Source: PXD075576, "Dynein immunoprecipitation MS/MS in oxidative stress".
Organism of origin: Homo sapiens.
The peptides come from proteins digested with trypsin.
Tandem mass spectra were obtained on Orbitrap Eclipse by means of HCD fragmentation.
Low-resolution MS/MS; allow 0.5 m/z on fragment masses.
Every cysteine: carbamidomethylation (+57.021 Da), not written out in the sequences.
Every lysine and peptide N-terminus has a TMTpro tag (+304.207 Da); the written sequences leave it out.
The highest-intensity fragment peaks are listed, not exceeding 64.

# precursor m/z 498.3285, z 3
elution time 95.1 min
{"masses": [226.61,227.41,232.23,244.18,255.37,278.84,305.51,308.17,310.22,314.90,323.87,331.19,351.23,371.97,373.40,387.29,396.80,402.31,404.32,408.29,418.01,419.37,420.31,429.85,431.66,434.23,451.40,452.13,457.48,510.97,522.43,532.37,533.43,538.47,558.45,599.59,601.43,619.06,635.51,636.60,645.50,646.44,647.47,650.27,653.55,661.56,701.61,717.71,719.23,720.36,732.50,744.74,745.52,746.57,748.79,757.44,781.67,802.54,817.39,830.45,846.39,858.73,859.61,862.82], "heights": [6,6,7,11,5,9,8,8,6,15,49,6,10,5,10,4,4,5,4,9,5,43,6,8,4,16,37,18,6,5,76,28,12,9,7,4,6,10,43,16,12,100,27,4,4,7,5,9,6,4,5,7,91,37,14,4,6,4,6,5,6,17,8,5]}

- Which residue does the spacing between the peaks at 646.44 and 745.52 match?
  The interval measures 99.08 and matches valine (V), residue mass 99.07.

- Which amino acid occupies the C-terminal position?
  Lysine, i.e. K.

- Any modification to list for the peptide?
  Nope.

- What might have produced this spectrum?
  NLNVILAK, high, 99%

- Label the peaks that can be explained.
  646.44 [b3]; 745.52 [b4]; 522.43 [y2]; 323.87 [b3 2+]; 419.37 [b1]; 635.51 [y3]; 746.57 [b4 M+1]; 451.40 [y1]; 532.37 [b2]; 647.47 [b3 M+1]; 858.73 [b5]; 636.60 [y3 M+1]; 533.43 [b2 M+1]; 373.40 [b4 2+]; 859.61 [b5 M+1]; 429.85 [b5 2+]; 420.31 [b1 M+1]

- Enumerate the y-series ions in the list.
  y1, y2 and y3.

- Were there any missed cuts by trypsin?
  No site was missed.

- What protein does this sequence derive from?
  Alpha-2-macroglobulin receptor-associated protein (LRPAP1, P30533), residues 114 to 121.

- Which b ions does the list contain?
  b1, b2, b3, b4 and b5.